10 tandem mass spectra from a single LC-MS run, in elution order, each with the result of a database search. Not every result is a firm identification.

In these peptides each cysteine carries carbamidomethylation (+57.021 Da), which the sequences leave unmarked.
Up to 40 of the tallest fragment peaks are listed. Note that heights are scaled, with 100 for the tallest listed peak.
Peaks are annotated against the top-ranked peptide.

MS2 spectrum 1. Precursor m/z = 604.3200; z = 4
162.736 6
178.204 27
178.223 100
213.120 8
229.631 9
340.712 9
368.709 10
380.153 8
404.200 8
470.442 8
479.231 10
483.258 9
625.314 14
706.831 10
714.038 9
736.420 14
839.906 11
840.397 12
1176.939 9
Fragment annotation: none
ID: unknown

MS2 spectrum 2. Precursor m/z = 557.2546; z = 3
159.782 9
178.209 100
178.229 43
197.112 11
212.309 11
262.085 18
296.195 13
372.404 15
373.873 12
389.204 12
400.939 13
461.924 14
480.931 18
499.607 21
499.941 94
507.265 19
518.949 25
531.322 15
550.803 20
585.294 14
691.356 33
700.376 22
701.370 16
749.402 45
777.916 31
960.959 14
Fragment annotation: b2 at 262.09, y5 at 531.32, y6 at 691.36
ID: CTVCDK(gg)TCGSVLR, 75%

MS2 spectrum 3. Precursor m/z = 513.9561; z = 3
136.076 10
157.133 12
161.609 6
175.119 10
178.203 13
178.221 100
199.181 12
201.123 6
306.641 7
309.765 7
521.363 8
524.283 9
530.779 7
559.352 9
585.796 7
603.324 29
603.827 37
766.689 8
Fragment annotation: none
ID: unknown

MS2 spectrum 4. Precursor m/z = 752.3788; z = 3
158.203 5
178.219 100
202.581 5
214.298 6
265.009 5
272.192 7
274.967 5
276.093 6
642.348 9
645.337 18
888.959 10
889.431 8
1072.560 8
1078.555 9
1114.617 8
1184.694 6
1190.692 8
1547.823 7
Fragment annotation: none
ID: unidentified

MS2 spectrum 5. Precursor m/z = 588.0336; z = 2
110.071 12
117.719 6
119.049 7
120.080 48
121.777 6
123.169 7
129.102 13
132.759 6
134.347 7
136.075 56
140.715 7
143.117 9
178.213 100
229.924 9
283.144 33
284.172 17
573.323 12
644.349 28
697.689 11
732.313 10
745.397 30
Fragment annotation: none
ID: not identified

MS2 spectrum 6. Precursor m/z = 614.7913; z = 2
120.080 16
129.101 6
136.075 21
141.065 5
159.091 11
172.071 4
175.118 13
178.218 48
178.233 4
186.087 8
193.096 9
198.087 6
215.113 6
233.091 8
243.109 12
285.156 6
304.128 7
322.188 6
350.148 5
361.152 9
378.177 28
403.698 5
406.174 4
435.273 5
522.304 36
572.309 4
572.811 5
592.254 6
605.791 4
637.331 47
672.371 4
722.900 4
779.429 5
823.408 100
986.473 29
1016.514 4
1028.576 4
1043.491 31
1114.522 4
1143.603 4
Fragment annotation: none
ID: no confident match

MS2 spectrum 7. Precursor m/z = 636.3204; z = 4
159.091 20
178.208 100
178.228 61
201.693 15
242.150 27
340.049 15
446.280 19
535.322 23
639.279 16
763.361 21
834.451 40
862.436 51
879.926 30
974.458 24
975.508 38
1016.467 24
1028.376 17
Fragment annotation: none
ID: unidentified

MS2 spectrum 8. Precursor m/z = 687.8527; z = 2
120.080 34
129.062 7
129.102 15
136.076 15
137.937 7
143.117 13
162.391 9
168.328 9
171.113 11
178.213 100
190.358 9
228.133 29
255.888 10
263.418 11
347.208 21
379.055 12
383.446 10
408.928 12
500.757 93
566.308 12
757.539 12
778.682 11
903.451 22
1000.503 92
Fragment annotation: none
ID: no confident match

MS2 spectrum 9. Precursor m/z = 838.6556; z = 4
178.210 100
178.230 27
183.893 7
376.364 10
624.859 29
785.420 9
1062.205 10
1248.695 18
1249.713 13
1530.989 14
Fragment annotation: y8^2+ at 624.86, y8 at 1248.70
ID: (pyro)-QAKFFFDALGMEGDFNASSGWLTRFK(gg)QR, 50% / (pyro)-QAK(gg)FFFDALGMEGDFNASSGWLTRFKQR, 5%

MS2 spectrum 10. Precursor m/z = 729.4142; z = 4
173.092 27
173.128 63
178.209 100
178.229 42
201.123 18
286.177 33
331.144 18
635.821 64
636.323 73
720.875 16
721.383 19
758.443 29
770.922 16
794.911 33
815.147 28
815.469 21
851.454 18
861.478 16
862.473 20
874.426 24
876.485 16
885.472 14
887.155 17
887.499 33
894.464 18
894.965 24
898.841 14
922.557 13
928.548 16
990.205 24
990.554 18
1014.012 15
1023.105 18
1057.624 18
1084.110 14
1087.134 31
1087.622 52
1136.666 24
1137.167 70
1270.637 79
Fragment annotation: y23^3+ at 887.16, y15^2+ at 922.56, y8 at 928.55, y18^2+ at 1087.13, y19^2+ at 1136.67
ID: AAIGCGIVESILNWVKFKAQVQLNKK, 60%

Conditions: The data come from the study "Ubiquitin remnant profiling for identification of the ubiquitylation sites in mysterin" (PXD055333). The sample comes from Homo sapiens. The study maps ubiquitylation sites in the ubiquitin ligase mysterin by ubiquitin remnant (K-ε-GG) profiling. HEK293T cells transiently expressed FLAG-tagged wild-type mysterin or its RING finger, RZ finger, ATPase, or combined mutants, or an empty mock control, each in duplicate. Experimental condition: strain: HEK293T; material: cells; genotype: mysterin RING finger and RZ finger mutant (H4014N/H4509A) overexpression; extract: K-ε-GG ubiquitin remnant peptide enrichment. The digesting enzyme was trypsin. MS/MS on Orbitrap Fusion Lumos, fragmentation by HCD.